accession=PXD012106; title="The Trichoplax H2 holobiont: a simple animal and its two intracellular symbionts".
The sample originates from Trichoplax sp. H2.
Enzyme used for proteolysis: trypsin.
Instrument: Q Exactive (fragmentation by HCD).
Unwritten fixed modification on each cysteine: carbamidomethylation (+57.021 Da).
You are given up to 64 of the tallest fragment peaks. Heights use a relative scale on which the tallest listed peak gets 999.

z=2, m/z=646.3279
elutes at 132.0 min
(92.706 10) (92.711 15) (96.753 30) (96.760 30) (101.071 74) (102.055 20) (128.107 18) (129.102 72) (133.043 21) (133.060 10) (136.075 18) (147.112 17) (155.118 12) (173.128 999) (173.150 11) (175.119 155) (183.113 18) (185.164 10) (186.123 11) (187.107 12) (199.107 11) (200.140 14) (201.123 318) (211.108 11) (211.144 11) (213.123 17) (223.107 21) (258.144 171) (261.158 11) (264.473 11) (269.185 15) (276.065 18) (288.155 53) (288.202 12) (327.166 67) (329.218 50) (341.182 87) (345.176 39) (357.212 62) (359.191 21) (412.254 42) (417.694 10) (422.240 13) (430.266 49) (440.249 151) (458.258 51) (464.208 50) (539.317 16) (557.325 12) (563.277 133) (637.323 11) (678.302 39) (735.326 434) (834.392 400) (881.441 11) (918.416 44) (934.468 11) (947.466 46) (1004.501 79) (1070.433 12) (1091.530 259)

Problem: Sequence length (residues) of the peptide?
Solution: It has 13 residues.

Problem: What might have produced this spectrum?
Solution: TVSGLVGDVSSDR
Estimated confidence: 0.99
Lower-ranked matches: none

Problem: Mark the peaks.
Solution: 175.119 (y1 +R); 464.208 (y4 +SSD); 563.277 (y5 +V); 678.302 (y6 +D); 735.326 (y7 +G); 834.392 (y8 +V); 417.694 (y8²⁺); 947.466 (y9 +L); 1004.501 (y10 +G); 1091.530 (y11 +S); 201.123 (b2 +TV); 288.155 (b3 +S); 345.176 (b4 +G); 458.258 (b5 +L); 557.325 (b6 +V); 183.113 (b2-H2O); 327.166 (b4-H2O); 440.249 (b5-H2O); 539.317 (b6-H2O); 173.128 (a2); 430.266 (a5); 637.323 (prec-H2O²⁺); 187.107 (int(VS)); 258.144 (int(SGL)); 357.212 (int(VSGL))